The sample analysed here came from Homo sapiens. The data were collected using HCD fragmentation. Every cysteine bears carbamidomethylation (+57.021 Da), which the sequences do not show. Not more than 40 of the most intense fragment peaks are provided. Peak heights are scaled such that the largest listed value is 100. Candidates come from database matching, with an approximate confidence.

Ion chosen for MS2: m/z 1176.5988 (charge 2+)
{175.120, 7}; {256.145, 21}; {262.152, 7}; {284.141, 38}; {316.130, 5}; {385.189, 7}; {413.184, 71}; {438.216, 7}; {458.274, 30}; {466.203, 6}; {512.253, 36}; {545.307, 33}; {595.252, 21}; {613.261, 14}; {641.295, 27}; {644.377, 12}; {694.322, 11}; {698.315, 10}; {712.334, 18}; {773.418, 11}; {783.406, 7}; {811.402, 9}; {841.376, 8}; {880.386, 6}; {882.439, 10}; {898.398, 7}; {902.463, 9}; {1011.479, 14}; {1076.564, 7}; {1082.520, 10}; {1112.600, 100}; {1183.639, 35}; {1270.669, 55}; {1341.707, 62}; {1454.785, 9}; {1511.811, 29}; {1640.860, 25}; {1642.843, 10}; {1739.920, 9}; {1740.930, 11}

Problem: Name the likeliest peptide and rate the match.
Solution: EAPWEVEGLASAPIEEVSPVSR (very high)

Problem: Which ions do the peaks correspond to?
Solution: 175.120 [y1] | 262.152 [y2] | 458.274 [y4] | 545.307 [y5] | 644.377 [y6] | 773.418 [y7] | 902.463 [y8] | 1112.600 [y10] | 1183.639 [y11] | 1270.669 [y12] | 1341.707 [y13] | 1454.785 [y14] | 1511.811 [y15] | 1640.860 [y16] | 1739.920 [y17] | 1076.564 [y20²⁺] | 613.261 [b5] | 712.334 [b6] | 841.376 [b7] | 898.398 [b8] | 1011.479 [b9] | 1082.520 [b10] | 595.252 [b5-H2O] | 694.322 [b6-H2O] | 880.386 [b8-H2O] | 256.145 [internal PW-CO] | 284.141 [internal PW] | 316.130 [internal WE] | 413.184 [internal PWE] | 512.253 [internal PWEV] | 641.295 [internal PWEVE] | 698.315 [internal PWEVEG] | 1740.930 [y17 M+1]

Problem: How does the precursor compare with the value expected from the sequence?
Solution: Error +7.9 ppm vs. calculated m/z 1176.5895.

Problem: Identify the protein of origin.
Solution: Epidermal growth factor receptor kinase substrate 8-like protein 2 (EPS8L2, Q9H6S3), residues 432 to 453.